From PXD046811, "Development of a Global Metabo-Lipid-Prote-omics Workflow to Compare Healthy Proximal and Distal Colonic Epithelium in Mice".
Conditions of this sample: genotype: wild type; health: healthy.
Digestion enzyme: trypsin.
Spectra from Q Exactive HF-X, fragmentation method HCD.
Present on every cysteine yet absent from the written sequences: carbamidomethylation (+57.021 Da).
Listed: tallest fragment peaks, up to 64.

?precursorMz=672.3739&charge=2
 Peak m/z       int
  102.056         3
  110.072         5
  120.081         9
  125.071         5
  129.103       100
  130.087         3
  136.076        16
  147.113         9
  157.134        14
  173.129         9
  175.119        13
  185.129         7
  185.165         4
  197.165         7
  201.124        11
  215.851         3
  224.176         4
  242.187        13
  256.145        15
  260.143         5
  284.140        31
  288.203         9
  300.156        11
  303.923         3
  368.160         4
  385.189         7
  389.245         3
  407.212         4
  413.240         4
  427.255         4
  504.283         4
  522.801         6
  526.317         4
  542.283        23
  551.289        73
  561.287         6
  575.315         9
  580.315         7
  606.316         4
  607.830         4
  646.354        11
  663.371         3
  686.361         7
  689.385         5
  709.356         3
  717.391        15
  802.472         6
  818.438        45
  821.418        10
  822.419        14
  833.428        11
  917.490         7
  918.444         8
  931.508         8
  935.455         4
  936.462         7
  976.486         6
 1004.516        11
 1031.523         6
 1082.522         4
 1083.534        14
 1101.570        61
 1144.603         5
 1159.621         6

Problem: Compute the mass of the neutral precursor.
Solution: The value is 1342.733 Da, the product of (m/z − 1.00728) and 2.

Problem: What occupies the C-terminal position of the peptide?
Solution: Lysine, K.

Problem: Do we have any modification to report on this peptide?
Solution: None.

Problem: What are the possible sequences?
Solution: ALDLELKGDIEK, 0.99

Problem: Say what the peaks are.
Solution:
147.11: y1
561.29: y5
689.39: y6
802.47: y7
931.51: y8
522.80: y9++
1159.62: y10
580.32: y10++
185.13: b2
300.16: b3
413.24: b4
542.28: b5
129.10: y1-H2O
130.09: y1-NH3
157.13: a2
663.37: precursor-H2O++
102.06: imm. E
Apparently also in the isolation window: MKFNPFVTSDR (2+, m/z 671.34): y1 175.12, b2 260.14, b3 407.21, y7 821.42, y8 935.46, y9 1082.52